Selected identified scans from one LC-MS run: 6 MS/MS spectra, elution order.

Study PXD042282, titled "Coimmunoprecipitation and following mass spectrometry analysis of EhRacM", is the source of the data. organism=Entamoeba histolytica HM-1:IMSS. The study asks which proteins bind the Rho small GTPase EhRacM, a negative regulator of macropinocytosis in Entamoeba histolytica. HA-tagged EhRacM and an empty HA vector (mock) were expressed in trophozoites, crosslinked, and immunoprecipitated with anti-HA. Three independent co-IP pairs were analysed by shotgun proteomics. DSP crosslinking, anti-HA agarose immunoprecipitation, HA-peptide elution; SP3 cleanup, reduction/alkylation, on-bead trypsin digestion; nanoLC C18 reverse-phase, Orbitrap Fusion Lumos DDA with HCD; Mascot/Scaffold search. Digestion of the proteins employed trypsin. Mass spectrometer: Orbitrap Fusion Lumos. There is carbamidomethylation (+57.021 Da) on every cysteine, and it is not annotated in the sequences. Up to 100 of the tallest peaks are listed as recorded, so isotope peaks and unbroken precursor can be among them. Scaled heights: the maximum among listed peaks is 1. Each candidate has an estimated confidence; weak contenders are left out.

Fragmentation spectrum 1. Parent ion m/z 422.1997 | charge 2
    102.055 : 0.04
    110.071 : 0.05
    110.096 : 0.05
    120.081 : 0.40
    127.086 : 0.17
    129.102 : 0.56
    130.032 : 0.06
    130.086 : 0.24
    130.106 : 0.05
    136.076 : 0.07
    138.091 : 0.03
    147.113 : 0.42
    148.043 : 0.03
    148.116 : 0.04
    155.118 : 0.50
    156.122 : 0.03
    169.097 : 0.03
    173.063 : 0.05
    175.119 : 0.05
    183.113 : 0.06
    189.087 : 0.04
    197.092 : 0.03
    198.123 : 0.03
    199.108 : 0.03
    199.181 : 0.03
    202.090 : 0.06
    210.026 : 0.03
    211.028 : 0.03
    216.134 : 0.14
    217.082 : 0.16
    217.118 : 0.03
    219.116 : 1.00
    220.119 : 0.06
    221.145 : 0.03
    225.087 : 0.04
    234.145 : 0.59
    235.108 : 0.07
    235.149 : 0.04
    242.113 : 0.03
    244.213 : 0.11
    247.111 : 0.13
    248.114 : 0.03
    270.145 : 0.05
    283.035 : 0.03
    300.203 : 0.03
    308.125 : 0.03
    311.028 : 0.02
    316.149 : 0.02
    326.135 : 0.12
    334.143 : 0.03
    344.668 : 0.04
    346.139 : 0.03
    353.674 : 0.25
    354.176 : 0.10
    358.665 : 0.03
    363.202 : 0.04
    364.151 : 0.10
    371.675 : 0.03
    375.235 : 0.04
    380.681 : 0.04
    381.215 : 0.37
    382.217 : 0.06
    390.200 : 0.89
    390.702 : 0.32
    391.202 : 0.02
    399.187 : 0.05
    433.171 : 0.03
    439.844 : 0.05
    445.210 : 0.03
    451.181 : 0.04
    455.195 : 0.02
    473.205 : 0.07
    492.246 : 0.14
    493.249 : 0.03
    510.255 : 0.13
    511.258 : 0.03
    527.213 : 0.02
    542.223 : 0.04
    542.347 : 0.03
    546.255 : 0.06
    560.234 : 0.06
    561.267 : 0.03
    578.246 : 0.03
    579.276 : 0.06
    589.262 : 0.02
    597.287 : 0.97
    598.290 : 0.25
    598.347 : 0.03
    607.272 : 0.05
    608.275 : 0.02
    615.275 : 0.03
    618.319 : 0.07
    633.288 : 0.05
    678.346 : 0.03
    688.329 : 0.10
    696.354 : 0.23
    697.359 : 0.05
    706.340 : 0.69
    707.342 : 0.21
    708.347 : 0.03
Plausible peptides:
1) M[Oxidation]VSEFSK: 99%
Annotation:
102.055  immonium E
120.081  immonium F
129.102  y1-H2O
130.086  y1-NH3
130.106  y1-H2O isotope
147.113  y1
148.116  y1 isotope
183.113  b2-CH4SO
189.087  internal SE-CO
216.134  y2-H2O
217.082  internal SE
217.118  y2-NH3
219.116  a2
220.119  a2 isotope
234.145  y2
235.108  internal FS
235.149  y2 isotope
247.111  b2
248.114  b2 isotope
270.145  b3-CH4SO
316.149  internal VSE
334.143  b3
346.139  internal SEF-H2O
363.202  y3-H2O
364.151  internal SEF
381.215  y3
382.217  y3 isotope
390.200  precursor-CH4SO²⁺
390.702  precursor-CH4SO²⁺ isotope
391.202  precursor-CH4SO²⁺ 2nd isotope
399.187  b4-CH4SO
451.181  internal SEFS
492.246  y4-H2O
493.249  y4-H2O isotope
510.255  y4
511.258  y4 isotope
546.255  b5-CH4SO
579.276  y5-H2O
597.287  y5
598.290  y5 isotope
633.288  b6-CH4SO
678.346  y6-H2O
696.354  y6
697.359  y6 isotope

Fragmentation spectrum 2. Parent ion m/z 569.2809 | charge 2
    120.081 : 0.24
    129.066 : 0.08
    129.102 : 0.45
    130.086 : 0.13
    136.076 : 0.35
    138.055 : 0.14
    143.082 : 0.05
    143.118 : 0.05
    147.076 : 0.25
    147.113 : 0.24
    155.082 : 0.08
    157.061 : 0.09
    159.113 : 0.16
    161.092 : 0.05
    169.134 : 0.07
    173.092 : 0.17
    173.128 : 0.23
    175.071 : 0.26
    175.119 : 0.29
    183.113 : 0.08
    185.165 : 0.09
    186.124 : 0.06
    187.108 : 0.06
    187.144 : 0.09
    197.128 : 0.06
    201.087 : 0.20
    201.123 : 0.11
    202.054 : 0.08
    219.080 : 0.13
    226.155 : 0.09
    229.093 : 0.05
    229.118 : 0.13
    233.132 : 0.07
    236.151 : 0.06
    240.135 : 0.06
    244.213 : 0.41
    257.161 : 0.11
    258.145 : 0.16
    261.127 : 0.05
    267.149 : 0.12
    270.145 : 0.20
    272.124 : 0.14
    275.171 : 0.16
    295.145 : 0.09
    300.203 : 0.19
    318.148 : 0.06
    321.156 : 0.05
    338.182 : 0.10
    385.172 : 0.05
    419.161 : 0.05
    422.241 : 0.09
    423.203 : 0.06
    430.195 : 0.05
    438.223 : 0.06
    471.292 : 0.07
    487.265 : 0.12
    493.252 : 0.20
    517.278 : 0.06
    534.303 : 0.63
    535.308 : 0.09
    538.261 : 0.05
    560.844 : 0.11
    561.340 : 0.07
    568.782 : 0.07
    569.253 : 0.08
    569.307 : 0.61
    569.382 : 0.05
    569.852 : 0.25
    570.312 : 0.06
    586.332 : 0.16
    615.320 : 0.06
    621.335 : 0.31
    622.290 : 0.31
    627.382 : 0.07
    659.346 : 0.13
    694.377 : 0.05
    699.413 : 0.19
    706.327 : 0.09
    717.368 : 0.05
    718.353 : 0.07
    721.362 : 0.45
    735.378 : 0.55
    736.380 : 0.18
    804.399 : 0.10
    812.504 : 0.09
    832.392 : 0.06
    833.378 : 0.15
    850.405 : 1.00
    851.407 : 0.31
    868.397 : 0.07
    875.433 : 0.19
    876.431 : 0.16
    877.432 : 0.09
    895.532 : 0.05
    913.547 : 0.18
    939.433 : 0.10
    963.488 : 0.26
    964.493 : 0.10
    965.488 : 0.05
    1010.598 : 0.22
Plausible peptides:
1) SSLDNSPVYR: 99%
Annotation:
136.076  immonium Y
147.076  a2
157.061  b2-H2O
175.071  b2
175.119  y1
270.145  b3-H2O
321.156  y2-NH3
338.182  y2
385.172  b4-H2O
430.195  internal SLDN
517.278  y4-NH3
534.303  y4
535.308  y4 isotope
621.335  y5
717.368  y6-H2O
718.353  y6-NH3
735.378  y6
736.380  y6 isotope
832.392  y7-H2O
833.378  y7-NH3
850.405  y7
851.407  y7 isotope
963.488  y8
964.493  y8 isotope
965.488  y8 2nd isotope
Another precursor seems to contribute: AEAM[Oxidation]VEFNGR [z=2] - b2 201.087, b3 272.124, b4 419.161, y4 493.252, y5 622.290, y6 721.362, y7 868.397, y8 939.433

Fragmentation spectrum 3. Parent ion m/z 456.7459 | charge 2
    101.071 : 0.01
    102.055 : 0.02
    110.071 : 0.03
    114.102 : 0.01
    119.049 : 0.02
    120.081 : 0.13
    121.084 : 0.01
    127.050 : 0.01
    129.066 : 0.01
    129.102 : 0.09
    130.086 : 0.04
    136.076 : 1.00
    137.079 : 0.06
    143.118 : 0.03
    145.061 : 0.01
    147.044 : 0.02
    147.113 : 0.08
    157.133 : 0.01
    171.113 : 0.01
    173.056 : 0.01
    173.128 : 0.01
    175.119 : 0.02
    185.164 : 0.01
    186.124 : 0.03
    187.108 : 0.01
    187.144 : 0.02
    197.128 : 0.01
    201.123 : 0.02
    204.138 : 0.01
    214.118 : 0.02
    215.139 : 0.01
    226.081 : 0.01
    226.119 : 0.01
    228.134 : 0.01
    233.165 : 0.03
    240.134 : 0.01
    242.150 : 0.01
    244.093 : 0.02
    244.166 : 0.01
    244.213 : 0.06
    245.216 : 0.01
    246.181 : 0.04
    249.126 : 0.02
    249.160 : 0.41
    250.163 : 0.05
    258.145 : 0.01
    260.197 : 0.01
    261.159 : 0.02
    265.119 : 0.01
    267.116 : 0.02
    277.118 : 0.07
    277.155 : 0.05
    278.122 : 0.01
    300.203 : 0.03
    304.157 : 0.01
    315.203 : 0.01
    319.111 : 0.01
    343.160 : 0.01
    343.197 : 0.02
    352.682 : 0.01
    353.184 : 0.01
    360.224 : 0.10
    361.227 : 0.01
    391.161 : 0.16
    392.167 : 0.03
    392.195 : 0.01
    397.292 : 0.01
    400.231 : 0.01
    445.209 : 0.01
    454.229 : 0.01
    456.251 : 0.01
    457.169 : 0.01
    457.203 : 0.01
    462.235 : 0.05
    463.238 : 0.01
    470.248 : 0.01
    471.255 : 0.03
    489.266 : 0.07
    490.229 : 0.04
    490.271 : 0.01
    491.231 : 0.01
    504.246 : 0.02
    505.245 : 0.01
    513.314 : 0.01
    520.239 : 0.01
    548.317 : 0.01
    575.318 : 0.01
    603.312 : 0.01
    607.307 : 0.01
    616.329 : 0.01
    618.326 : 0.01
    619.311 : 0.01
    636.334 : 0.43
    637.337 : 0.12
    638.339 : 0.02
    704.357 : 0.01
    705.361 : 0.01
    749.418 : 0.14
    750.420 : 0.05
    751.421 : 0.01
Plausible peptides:
1) YLFENVK: 99%
Annotation:
102.055  immonium E
120.081  immonium F
121.084  immonium F isotope
129.102  y1-H2O
130.086  y1-NH3
136.076  immonium Y
137.079  immonium Y isotope
147.113  y1
186.124  internal NV-CO
214.118  internal NV
226.081  internal EN-H2O
233.165  internal LF-CO
244.093  internal EN
246.181  y2
249.126  internal FE-CO
249.160  a2
250.163  a2 isotope
261.159  internal LF
277.118  internal FE
277.155  b2
278.122  internal FE isotope
343.160  internal ENV
343.197  y3-NH3
360.224  y3
361.227  y3 isotope
391.161  internal FEN
392.167  internal FEN isotope
471.255  y4-H2O
489.266  y4
490.229  internal FENV
490.271  y4 isotope
491.231  internal FENV isotope
504.246  internal LFEN
505.245  internal LFEN isotope
618.326  y5-H2O
619.311  y5-NH3
636.334  y5
637.337  y5 isotope
638.339  y5 2nd isotope
749.418  y6
750.420  y6 isotope
751.421  y6 2nd isotope

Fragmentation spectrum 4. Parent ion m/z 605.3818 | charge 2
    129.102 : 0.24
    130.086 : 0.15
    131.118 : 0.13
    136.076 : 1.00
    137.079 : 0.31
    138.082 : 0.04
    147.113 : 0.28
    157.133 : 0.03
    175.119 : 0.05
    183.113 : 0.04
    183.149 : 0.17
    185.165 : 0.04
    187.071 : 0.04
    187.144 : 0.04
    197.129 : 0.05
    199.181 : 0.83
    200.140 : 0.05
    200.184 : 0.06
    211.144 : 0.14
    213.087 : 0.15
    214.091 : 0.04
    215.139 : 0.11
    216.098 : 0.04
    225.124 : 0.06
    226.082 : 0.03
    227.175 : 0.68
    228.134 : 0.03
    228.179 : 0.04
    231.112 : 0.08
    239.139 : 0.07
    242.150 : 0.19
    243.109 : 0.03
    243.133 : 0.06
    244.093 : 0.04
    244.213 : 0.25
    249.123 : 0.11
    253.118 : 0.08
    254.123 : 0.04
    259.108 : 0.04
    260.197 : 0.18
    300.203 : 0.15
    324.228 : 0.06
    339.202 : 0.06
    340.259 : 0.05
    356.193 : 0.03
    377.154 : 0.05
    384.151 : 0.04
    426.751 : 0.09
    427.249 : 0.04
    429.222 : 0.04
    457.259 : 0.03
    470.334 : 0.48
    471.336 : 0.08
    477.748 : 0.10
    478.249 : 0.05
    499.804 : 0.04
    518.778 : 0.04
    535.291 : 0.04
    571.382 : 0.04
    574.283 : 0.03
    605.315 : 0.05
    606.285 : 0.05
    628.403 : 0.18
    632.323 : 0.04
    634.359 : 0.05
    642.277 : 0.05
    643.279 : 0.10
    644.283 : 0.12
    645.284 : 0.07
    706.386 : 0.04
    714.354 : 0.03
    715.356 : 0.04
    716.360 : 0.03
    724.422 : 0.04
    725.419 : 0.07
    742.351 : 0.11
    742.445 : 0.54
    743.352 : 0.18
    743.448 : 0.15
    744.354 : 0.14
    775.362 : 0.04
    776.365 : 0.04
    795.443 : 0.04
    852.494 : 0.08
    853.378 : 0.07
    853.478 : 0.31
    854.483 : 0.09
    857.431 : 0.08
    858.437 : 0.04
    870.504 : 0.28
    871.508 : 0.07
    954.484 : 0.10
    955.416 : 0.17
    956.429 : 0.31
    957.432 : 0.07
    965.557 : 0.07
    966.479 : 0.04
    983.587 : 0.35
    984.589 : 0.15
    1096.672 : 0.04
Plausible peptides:
1) LLLQNGTPIIK: 99%
Annotation:
129.102  y1-H2O
130.086  y1-NH3
147.113  y1
183.149  internal PI-CO
199.181  a2
200.184  a2 isotope
211.144  internal PI
227.175  b2
228.179  b2 isotope
242.150  internal LQ
243.109  internal QN
260.197  y2
324.228  internal PII
340.259  b3
356.193  internal LQN
426.751  y8-H2O²⁺
427.249  y8-H2O²⁺ isotope
470.334  y4
471.336  y4 isotope
571.382  y5
628.403  y6
725.419  y7-NH3
742.445  y7
743.448  y7 isotope
852.494  y8-H2O
853.478  y8-NH3
854.483  y8-NH3 isotope
870.504  y8
871.508  y8 isotope
983.587  y9
984.589  y9 isotope
1096.672  y10

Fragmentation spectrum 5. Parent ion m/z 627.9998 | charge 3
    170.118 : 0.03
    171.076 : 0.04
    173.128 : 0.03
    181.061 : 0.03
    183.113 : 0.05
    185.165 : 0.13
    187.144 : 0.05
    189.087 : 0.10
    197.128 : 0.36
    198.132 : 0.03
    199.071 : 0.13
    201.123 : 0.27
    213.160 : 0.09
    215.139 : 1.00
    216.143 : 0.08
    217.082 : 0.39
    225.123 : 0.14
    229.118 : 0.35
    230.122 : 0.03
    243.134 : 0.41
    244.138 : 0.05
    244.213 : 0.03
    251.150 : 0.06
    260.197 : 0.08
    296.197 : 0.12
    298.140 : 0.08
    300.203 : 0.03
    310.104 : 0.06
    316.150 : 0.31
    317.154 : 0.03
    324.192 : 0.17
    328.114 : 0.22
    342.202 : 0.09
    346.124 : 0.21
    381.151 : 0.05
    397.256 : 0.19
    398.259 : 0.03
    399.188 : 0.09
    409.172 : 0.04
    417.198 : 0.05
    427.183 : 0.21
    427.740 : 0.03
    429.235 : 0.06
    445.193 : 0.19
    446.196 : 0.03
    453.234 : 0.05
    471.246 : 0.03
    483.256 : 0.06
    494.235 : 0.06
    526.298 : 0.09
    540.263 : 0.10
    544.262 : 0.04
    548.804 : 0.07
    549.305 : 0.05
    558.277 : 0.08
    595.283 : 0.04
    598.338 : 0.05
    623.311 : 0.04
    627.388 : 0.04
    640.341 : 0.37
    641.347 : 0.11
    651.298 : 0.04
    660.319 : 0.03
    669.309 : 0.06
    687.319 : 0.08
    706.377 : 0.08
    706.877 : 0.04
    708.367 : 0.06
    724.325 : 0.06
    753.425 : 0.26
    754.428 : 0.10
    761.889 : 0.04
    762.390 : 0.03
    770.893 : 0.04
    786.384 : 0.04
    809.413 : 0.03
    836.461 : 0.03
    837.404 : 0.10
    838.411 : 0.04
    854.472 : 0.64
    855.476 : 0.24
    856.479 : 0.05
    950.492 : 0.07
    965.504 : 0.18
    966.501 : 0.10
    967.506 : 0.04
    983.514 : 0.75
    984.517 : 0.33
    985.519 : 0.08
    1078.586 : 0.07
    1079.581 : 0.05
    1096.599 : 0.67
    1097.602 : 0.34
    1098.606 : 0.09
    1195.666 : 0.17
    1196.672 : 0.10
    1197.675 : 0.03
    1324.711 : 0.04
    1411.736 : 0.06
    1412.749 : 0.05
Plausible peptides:
1) ELVESEVLETINEHLK: 99%
Annotation:
185.165  internal LV-CO
189.087  internal ES-CO
199.071  internal ES-H2O
201.123  internal VE-CO
213.160  internal LV
215.139  a2
216.143  a2 isotope
217.082  internal ES
225.123  b2-H2O
229.118  internal VE
230.122  internal VE isotope
243.134  b2
244.138  b2 isotope
251.150  internal HL
260.197  y2
298.140  internal VES-H2O
316.150  internal VES
317.154  internal VES isotope
324.192  b3-H2O
328.114  internal ESE-H2O
342.202  b3
346.124  internal ESE
381.151  internal NEH
397.256  y3
398.259  y3 isotope
427.740  y7²⁺
429.235  internal LVES
445.193  internal VESE
446.196  internal VESE isotope
453.234  b4-H2O
471.246  b4
483.256  y8-H2O²⁺
494.235  internal INEH
526.298  y4
540.263  b5-H2O
548.804  y9²⁺
549.305  y9²⁺ isotope
558.277  b5
598.338  y10²⁺
623.311  y5-NH3
640.341  y5
641.347  y5 isotope
669.309  b6-H2O
687.319  b6
706.377  y12²⁺
706.877  y12²⁺ isotope
753.425  y6
754.428  y6 isotope
761.889  y13-H2O²⁺
762.390  y13-H2O²⁺ isotope
770.893  y13²⁺
786.384  b7
836.461  y7-H2O
854.472  y7
855.476  y7 isotope
856.479  y7 2nd isotope
965.504  y8-H2O
966.501  y8-H2O isotope
967.506  y8-H2O 2nd isotope
983.514  y8
984.517  y8 isotope
985.519  y8 2nd isotope
1078.586  y9-H2O
1079.581  y9-H2O isotope
1096.599  y9
1097.602  y9 isotope
1098.606  y9 2nd isotope
1195.666  y10
1196.672  y10 isotope
1197.675  y10 2nd isotope
1324.711  y11
1411.736  y12
1412.749  y12 isotope

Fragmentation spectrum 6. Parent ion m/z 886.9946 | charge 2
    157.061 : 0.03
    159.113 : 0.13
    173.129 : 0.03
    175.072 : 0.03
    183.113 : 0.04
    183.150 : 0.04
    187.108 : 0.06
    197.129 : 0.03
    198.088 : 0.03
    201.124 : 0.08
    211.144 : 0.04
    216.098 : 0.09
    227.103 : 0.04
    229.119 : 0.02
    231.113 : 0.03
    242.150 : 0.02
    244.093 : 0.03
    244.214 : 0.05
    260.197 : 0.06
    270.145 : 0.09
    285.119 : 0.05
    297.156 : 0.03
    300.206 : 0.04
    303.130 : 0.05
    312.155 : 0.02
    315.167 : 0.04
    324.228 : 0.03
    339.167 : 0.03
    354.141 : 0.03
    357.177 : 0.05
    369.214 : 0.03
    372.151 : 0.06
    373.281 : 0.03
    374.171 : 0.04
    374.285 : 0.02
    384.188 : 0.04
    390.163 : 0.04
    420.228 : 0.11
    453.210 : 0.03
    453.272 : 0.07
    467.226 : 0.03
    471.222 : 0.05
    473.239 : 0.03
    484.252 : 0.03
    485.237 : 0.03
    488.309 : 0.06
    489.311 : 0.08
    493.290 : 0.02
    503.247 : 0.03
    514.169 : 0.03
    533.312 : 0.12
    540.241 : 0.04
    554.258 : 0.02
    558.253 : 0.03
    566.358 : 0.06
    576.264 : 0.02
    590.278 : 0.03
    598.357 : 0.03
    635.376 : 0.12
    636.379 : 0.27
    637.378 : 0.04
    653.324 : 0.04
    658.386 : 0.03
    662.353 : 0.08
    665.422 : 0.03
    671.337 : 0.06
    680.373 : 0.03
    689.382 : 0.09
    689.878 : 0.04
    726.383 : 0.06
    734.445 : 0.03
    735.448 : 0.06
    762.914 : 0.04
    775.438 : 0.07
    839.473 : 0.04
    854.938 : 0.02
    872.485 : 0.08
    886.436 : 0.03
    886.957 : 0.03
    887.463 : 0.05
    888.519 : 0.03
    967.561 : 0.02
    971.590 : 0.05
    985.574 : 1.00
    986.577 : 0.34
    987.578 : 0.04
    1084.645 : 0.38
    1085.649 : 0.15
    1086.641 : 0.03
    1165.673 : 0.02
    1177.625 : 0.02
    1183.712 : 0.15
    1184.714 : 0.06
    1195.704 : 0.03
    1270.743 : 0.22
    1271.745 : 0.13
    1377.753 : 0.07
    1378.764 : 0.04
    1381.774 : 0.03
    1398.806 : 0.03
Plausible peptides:
1) LSSSQSVVPLLELCLK: 99%
Annotation:
157.061  internal SS-H2O
159.113  internal SV-CO
173.129  a2
175.072  internal SS
183.113  b2-H2O
183.150  internal PL-CO
187.108  internal SV
197.129  internal VP
198.088  internal SQ-H2O
201.124  b2
211.144  internal PL
216.098  internal SQ
260.197  y2
270.145  b3-H2O
285.119  internal SSQ-H2O
297.156  internal QSV-H2O
303.130  internal SSQ
315.167  internal QSV
324.228  internal PLL
357.177  b4-H2O
390.163  internal SSSQ
420.228  y3
453.272  internal PLLE
485.237  b5-H2O
493.290  y8²⁺
503.247  b5
533.312  y4
566.358  internal PLLEL
590.278  b6
662.353  y5
671.337  b7-H2O
726.383  internal PLLELC
775.438  y6
967.561  y8-H2O
985.574  y8
986.577  y8 isotope
987.578  y8 2nd isotope
1084.645  y9
1085.649  y9 isotope
1183.712  y10
1184.714  y10 isotope
1270.743  y11
1271.745  y11 isotope
1381.774  y12-NH3
1398.806  y12
Another precursor seems to contribute: FTFPDGHSILLLAEGR [z=2] - y6 658.386, y9 971.590, y11 1165.673, y13 1377.753